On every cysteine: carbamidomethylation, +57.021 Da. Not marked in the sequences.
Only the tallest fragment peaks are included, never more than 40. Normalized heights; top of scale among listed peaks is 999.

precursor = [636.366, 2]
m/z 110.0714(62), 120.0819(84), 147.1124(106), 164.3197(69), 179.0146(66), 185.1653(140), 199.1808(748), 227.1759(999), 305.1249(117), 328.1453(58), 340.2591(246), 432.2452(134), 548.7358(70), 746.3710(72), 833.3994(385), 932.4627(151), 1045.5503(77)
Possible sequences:
- ILLVSGAADGT(fo)VK (85%)
Elemental formula: C56H98N14O19
Monoisotopic mass: 1270.7133 Da
Matched intensity: 81%
Bond coverage: 6 of 12
Source protein: PRO11 (pro11, A0A8S8ZGG8)
Neutral mass: 1270.717 Da
Stretches of unproven order: G6-D9, G10-V12
Assigned peaks: 227.1759: b2, 199.1808: a2, 833.3994: y9, 340.2591: b3, 932.4627: y10, 432.2452: y4, 147.1124: y1, 1045.5503: y11, 746.3710: y8

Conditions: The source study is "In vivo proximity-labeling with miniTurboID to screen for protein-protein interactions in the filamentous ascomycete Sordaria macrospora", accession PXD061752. The biological source of the sample is Sordaria macrospora. Recorded for this sample: material: mycelium, biotin affinity-enriched proteins; medium: Biomalt maize medium. Digestion enzyme: trypsin. Measurements were performed with Q Exactive HF as the instrument. The software merged each recognised isotope cluster into one peak at charge 1.